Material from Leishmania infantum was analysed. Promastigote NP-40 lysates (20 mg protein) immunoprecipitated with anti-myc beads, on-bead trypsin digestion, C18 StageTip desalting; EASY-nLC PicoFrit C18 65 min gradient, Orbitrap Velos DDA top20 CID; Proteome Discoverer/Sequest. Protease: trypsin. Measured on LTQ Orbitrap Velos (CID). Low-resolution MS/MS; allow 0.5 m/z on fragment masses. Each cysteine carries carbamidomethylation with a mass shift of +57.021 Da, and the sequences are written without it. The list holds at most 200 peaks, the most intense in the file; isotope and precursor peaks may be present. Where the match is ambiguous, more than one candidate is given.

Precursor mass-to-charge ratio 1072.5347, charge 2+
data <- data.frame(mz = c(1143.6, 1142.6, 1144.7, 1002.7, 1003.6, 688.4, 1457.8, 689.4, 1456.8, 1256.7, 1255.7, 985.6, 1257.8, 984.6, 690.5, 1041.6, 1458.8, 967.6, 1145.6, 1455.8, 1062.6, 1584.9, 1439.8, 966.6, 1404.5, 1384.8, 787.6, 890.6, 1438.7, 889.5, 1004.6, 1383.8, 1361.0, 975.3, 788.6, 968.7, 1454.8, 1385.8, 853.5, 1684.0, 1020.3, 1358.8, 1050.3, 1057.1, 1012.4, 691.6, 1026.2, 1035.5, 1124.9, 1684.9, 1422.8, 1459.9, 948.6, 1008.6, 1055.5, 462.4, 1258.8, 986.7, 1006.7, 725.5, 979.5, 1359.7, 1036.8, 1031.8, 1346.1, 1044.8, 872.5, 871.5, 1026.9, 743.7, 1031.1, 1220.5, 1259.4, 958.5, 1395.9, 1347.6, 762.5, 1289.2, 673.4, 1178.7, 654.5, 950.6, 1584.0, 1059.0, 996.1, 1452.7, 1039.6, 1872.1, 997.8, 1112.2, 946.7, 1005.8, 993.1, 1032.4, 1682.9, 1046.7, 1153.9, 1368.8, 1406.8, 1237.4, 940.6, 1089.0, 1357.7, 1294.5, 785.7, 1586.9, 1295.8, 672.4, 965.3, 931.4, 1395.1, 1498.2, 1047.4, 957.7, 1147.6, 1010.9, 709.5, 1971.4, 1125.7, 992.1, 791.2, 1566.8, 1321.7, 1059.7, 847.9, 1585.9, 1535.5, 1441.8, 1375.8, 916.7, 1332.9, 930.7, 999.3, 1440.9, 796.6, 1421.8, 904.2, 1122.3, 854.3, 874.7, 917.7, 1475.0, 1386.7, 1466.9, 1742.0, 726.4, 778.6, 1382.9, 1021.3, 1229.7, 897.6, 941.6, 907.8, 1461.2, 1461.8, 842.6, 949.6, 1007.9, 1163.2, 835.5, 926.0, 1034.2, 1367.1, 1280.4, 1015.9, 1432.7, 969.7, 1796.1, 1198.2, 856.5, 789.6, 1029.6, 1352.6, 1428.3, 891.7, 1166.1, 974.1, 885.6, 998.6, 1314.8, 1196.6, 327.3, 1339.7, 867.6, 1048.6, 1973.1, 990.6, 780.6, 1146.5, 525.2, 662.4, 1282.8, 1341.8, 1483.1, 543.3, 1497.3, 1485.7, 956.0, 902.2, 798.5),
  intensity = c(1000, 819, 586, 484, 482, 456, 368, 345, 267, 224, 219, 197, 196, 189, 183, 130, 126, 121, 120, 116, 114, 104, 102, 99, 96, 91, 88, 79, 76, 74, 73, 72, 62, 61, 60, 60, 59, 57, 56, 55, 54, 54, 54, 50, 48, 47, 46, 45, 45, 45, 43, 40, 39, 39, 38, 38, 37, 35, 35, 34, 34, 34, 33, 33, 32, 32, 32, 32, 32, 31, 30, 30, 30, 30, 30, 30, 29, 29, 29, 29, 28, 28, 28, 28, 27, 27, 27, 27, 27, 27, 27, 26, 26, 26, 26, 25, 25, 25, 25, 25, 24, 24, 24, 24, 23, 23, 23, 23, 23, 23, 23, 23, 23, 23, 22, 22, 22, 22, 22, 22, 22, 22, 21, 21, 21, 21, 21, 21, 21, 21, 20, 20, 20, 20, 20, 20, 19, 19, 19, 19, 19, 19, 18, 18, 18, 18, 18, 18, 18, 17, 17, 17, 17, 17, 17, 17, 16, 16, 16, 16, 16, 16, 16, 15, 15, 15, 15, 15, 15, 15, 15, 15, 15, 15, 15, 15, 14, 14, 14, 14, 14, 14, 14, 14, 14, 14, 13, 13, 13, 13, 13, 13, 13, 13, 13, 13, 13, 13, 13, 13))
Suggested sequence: SSTSVVEAQLPEEVPEGMVR (0.99)
Mods: none | Precursor mass error: +3.8 ppm | Intensity explained: 27% | Bonds covered: 6 of 19 | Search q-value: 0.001 | From protein: Oxidoreductase_-_putative (LINF_360050900, A0A6L0Y2L2) | Species: Leishmania infantum | Measured neutral mass: 2143.055 Da | Residues whose order the peaks leave open: S1-E7, P11-E13, P15-R20
Fragment annotation: b7-H2O = 672.4, y6 = 688.4, y7 = 787.6, b9-H2O = 871.5, b9-NH3 = 872.5, b9 = 889.5, b10-H2O = 984.6, y18^2 or b10-NH3 = 985.6, b10 = 1002.7, y10 = 1142.6, y11 = 1255.7, b13 = 1357.7, y12 = 1383.8, b14-H2O = 1438.7, b14-NH3 = 1439.8, b14-NH3 isotope = 1440.9, y13 = 1454.8, b14 = 1456.8, y14-NH3 = 1566.8